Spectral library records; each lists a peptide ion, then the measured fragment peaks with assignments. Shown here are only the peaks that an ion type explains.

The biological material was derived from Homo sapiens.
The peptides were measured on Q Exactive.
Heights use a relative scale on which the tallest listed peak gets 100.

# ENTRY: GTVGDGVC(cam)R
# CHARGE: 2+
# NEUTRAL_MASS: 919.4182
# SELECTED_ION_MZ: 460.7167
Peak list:
72.08: 100 immonium V
74.06: 4 immonium T
129.10: 12 int(VG-CO)
131.08: 17 a2+
141.07: 7 b2-H2O+
157.10: 6 int(VG)
159.08: 15 b2+
173.13: 6 int(TV-CO)
175.12: 9 y1+
201.12: 2 int(TV)
240.14: 19 b3-H2O+
272.13: 4 int(VGD)
318.12: 3 y2-NH3+
335.15: 6 y2+
372.68: 1 y7-H2O++
381.68: 5 y7++
434.22: 3 y3+
451.71: 4 precursor-H2O++
491.24: 38 y4+
606.27: 15 y5+
646.27: 2 y6-NH3+
663.29: 60 y6+
762.36: 12 y7+
Conf.: firm

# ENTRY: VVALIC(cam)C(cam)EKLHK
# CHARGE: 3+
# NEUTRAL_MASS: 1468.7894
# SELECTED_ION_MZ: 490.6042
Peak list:
110.07: 11 immonium H
129.10: 29 y1-H2O+
130.09: 9 y1-NH3+
147.11: 14 y1+
157.13: 28 int(AL-CO)
171.11: 6 int(VA)
171.15: 100 a2+
185.13: 18 int(AL)
199.14: 33 b2+
270.18: 9 b3+
284.17: 10 y2+
487.73: 18 y7++
544.27: 27 y8++
600.81: 11 y9++
636.33: 50 y10++
685.87: 12 y11++
814.43: 18 y6+
974.46: 39 y7+
975.45: 9 y7+ M+1
1087.54: 26 y8+
Conf.: firm